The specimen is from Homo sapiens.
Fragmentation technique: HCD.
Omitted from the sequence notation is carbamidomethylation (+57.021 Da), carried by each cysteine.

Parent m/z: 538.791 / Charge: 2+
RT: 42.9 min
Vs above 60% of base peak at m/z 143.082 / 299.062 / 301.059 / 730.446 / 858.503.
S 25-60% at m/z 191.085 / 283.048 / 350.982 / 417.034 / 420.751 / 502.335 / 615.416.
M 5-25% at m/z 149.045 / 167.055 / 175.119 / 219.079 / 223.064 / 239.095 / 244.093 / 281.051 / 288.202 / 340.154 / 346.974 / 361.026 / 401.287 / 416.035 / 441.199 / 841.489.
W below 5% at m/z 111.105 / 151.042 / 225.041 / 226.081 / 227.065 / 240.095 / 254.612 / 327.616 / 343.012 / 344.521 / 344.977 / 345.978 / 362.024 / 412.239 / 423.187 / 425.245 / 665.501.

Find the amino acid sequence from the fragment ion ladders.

The neutral mass calculated from the precursor m/z 538.791 and charge 2+ is 1075.567 Da.

Take water plus a proton (19.018) as the start and read the y series from the C-terminus:
y1 175.119: +156.101 = R
y2 288.202: +113.083 = L/I
y3 401.287: +113.085 = L/I
y4 502.335: +101.048 = T
y5 615.416: +113.081 = L/I
y6 730.446: +115.030 = D
y7 858.503: +128.057 = Q
From the last y ion to the whole peptide (MH+): 218.07 = possibly A + M(+15.99), or M + S

Putting the steps together: (218.07 Da)QDLTLLR. This is not a full sequence. Mass does not tell L from I, so L stands for either.

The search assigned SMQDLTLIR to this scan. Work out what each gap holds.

- SM: calculated 218.073, observed 218.07
The whole peptide comes to 1075.570 Da, against 1075.567 measured.

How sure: 99%
Fragment ions:
* 730.45 = y(6)
* 858.50 = y(7)
* 615.42 = y(5)
* 191.09 = a(2)
* 420.75 = y(7)-H2O²⁺
* 502.34 = y(4)
* 175.12 = y(1)
* 401.29 = y(3)
* 288.20 = y(2)
* 219.08 = b(2)
* 244.09 = internal QD